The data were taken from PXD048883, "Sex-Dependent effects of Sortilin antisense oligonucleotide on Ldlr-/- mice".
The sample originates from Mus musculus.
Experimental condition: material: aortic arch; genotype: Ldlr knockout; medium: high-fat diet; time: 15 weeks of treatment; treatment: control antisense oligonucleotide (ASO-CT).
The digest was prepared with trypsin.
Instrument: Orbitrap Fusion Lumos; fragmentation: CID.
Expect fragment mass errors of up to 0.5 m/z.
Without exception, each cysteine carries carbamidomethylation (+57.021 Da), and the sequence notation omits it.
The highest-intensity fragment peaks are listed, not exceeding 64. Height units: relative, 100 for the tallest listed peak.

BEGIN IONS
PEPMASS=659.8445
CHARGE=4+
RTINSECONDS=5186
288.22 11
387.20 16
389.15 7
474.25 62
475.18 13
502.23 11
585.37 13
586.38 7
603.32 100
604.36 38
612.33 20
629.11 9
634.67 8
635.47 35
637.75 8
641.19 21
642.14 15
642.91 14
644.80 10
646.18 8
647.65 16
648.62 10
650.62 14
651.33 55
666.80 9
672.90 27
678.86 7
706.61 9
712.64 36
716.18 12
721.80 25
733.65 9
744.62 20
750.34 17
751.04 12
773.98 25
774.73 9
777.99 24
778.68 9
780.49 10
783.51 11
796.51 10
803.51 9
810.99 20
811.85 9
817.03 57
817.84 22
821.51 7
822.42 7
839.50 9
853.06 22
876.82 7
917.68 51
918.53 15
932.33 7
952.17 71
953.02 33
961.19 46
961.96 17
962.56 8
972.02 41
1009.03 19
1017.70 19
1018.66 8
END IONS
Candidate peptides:
* STEALPERAEAVHEALESLESVLR (99%)
Modifications: none
Calculated mass: 2635.3453 Da
Mass error: +1.4 ppm
Cleavages seen: 14 of 23
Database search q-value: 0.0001
Protein: Utrophin (Utrn, E9Q6R7)
Residues: 1258-1281
Taxon: Mus musculus
Neutral mass: 2635.349 Da
Stretches of unproven order: S1-T2, P6-R8, A9-A15
Marked peaks: 288.22: y2 | 387.20: y3 | 389.15: b4 | 474.25: y4 | 475.18: y4 M+1 | 502.23: b5 | 585.37: y5-H2O or y16^3 | 603.32: y5 | 604.36: y5 M+1 | 678.86: b19^3 | 712.64: y19^3 | 773.98: y21^3 | 796.51: b15^2 | 803.51: y7 | 817.03: y22^3 | 821.51: b23^3 | 853.06: b16^2 | 876.82: y16^2 | 917.68: b17^2 | 932.33: y8 | 952.17: b18-H2O^2 | 961.19: b18^2 | 1017.70: b19^2